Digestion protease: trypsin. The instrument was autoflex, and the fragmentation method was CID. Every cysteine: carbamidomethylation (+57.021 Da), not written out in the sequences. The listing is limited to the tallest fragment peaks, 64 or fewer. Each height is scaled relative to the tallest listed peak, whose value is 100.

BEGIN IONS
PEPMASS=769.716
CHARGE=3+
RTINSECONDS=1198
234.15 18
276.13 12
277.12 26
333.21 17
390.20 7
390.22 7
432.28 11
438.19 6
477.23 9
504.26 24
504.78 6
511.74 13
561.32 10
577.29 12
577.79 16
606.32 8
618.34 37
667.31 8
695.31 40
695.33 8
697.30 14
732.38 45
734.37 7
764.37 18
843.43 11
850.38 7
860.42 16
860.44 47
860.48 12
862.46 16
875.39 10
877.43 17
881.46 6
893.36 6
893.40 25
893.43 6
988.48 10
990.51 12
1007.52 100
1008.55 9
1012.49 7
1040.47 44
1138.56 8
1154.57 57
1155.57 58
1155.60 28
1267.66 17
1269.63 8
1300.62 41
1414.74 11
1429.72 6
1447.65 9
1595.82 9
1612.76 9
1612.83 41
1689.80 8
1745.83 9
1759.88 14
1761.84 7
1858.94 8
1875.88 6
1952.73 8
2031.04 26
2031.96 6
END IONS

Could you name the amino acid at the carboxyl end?
K (lysine).

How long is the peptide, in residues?
Peptide length = 20 residues.

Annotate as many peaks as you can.
234.15 y2 +SK; 333.21 y3 +V; 432.28 y4 +V; 561.32 y5 +E; 618.34 y6 +G; 732.38 y7 +N; 860.44 y8 +Q; 1007.52 y9 +F; 504.26 y9++; 1154.57 y10 +F; 577.79 y10++; 1267.66 y11 +L; 1414.74 y12 +F; 1612.83 y14 +PT; 1759.88 y15 +M(ox); 2031.04 y18 +ISA; 277.12 b2 +FE; 390.20 b3 +I; 477.23 b4 +S; 695.31 b6 +AM(ox); 893.40 b8 +PT; 1040.47 b9 +F; 1300.62 b11 +LF; 1689.80 b14 +FQN; 1875.88 b16 +GE; 843.43 y8-NH3; 990.51 y9-NH3; 1595.82 y14-NH3; 875.39 b8-H2O; 667.31 a6; 276.13 FQ internal; 606.32 PTFLF internal; 1155.57 y10 M+1

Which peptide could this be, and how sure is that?
* FEISAM(ox)PTFLFFQNGEVVSK, very high, 99%

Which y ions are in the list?
y2, y3, y4, y5, y6, y7, y8, y9, y10, y11, y12, y14, y15 and y18.

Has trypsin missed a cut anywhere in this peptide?
No missed cleavages.

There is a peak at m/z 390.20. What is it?
m/z 390.20 represents b3, namely the first 3 residues (FEI), charge 1+.